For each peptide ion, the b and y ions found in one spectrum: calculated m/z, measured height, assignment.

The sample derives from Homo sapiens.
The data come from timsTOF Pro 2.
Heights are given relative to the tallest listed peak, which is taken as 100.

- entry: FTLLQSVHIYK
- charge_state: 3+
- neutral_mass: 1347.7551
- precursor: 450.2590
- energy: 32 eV
#	m/z	Relative intensity %	assignment
1	310.176	84	y2
2	423.260	52	y3
3	520.300	57	b9 2+
4	560.319	100	y4
5	746.420	52	y6
6	874.478	27	y7
7	987.562	9	y8
$$$$

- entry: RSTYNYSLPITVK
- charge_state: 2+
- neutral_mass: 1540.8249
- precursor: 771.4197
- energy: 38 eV
#	m/z	Relative intensity %	assignment
1	347.229	73	y3
2	557.366	49	y5
3	757.482	11	y7
4	785.358	52	b6
5	872.390	90	b7
6	920.545	61	y8
7	985.474	100	b8
8	1034.588	24	y9
9	1195.611	25	b10
$$$$

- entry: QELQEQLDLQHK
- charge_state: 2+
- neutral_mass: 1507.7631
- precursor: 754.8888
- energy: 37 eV
#	m/z	Relative intensity %	assignment
1	258.108	70	b2
2	284.172	100	y2
3	371.193	33	b3
4	499.251	51	b4
5	525.314	41	y4
6	628.294	52	b5
7	640.341	31	y5
8	753.425	89	y6
9	756.352	49	b6
10	881.484	37	y7
11	984.463	19	b8
12	1010.527	51	y8
13	1138.585	17	y9
14	1251.669	42	y10
$$$$

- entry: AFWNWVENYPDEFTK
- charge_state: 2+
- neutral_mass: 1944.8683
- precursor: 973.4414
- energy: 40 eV
#	m/z	Relative intensity %	assignment
1	219.113	50	b2
2	248.160	80	y2
3	405.192	74	b3
4	519.235	100	b4
5	705.314	20	b5
6	736.351	31	y6
7	804.383	44	b6
8	899.415	32	y7
9	933.425	32	b7
10	1013.457	36	y8
11	1142.500	31	y9
12	1241.568	45	y10
13	1541.691	9	y12
$$$$

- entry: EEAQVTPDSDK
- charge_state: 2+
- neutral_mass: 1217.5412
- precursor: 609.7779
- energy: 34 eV
#	m/z	Relative intensity %	assignment
1	259.092	46	b2
2	330.130	43	b3
3	349.172	39	y3
4	458.188	36	b4
5	464.199	33	y4
6	561.251	38	y5
7	662.299	100	y6
8	761.368	38	y7
9	889.426	21	y8
10	960.463	39	y9
$$$$

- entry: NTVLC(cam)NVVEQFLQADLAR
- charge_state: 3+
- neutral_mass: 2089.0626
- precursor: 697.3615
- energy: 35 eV
#	m/z	Relative intensity %	assignment
1	315.166	89	b3
2	359.240	48	y3
3	428.250	61	b4
4	474.267	100	y4
5	531.291	73	y9 2+
6	545.304	24	y5
7	588.281	44	b5
8	673.363	81	y6
9	702.324	71	b6
10	786.447	100	y7
11	801.392	33	b7
12	900.461	63	b8
13	933.515	50	y8
14	1029.503	11	b9
15	1061.574	37	y9
16	1190.616	36	y10
17	1289.685	42	y11
$$$$

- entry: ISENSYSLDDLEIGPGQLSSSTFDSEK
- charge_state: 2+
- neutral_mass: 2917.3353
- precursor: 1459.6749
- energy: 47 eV
#	m/z	Relative intensity %	assignment
1	363.187	61	y3
2	781.336	96	b7
3	1124.474	51	b10
4	1228.569	59	y11
5	1237.558	100	b11
6	1366.601	63	b12
7	1439.665	34	y14
8	1536.706	94	b14
$$$$

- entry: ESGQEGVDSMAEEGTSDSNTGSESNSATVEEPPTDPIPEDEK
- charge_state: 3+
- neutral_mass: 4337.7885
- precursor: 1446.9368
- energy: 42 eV
#	m/z	Relative intensity %	assignment
1	391.182	47	y3
2	402.162	48	b4
3	617.278	65	y5
4	619.301	71	y11 2+
5	683.822	100	y12 2+
6	802.321	45	b8
7	827.415	25	y7
8	1020.394	29	b10
9	1092.495	45	y20 2+
10	1164.522	44	y22 2+
11	1237.595	19	y11
$$$$

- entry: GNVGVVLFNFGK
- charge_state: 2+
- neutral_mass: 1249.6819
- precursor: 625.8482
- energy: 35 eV
#	m/z	Relative intensity %	assignment
1	271.140	59	b3
2	328.162	50	b4
3	351.203	100	y3
4	427.230	34	b5
5	465.246	55	y4
6	526.298	30	b6
7	612.314	80	y5
8	725.398	26	y6
9	824.466	73	y7
10	923.535	21	y8
11	980.556	63	y9
12	1079.625	12	y10
$$$$

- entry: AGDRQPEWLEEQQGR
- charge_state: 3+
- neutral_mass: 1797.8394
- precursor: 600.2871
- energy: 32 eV
#	m/z	Relative intensity %	assignment
1	232.140	61	y2
2	470.717	63	b8 2+
3	488.258	43	y4
4	523.257	58	y8 2+
5	527.259	41	b9 2+
6	528.253	99	b5
7	591.781	36	b10 2+
8	617.300	38	y5
9	656.302	37	b11 2+
10	746.343	88	y6
11	754.348	100	b7
12	835.898	50	y13 2+
13	859.427	50	y7
14	864.408	28	y14 2+
15	940.427	55	b8
16	1045.506	30	y8
17	1053.511	17	b9
18	1182.554	16	b10
19	1311.596	36	b11
$$$$